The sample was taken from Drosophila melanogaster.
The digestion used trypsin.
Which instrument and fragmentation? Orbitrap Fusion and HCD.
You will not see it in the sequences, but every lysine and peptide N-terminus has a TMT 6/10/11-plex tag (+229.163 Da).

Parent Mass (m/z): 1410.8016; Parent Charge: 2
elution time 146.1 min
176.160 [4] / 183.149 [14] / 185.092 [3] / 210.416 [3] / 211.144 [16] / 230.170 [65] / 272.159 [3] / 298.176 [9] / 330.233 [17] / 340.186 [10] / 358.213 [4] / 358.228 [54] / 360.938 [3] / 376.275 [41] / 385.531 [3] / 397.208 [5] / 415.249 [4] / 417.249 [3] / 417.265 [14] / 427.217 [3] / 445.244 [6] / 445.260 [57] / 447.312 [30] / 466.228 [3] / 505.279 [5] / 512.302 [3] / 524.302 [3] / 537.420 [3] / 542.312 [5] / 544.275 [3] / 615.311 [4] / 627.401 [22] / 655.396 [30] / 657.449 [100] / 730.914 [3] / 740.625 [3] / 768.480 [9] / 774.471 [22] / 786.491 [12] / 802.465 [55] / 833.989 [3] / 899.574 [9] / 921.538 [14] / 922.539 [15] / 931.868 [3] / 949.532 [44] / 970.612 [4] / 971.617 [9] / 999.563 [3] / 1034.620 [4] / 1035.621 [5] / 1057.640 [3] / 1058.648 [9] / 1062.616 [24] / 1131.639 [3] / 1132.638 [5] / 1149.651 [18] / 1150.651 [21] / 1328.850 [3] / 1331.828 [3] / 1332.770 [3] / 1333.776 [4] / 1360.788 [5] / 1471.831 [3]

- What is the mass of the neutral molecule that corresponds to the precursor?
  2819.589 Da, i.e. (m/z − 1.00728) × 2.

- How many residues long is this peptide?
  It has 22 residues.

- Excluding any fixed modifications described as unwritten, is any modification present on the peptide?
  No, none.

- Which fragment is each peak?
  y1	376.275
y2	447.312
y4	657.449
y5	786.491
y6	899.574
y7	970.612
y8	1057.640
y11	1332.770
b1	358.228
b2	445.260
b3	542.312
b4	655.396
b5	802.465
b6	949.532
b7	1062.616
b8	1149.651
y5-H2O	768.480
b3-H2O	524.302
b8-H2O	1131.639
a1	330.233
a2	417.265
a4	627.401
a5	774.471
a6	921.538
a7	1034.620
int(PI-CO)	183.149
int(SP)	185.092
int(PI)	211.144
int(SAL)	272.159
int(SPI)	298.176
int(PIE)	340.186
int(PIF)	358.213
int(PIEG)	397.208
int(SPIE)	427.217
int(SPIF)	445.244
int(PIFF)	505.279
int(PIEGF)	544.275
int(PIEGFA)	615.311
cleaved tag	230.170
a6 13C	922.539
a7 13C	1035.621
b8 13C	1150.651
y11 13C	1333.776

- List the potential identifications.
  1. QSPIFFISPIEGFASALEPLAK (99%)

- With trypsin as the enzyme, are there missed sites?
  None.

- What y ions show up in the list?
  y1, y2, y4, y5, y6, y7, y8 and y11.

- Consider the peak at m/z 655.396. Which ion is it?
  Identity of m/z 655.396: b4 - the first 4 residues (QSPI), charge 1+.

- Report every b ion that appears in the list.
  b1, b2, b3, b4, b5, b6, b7 and b8.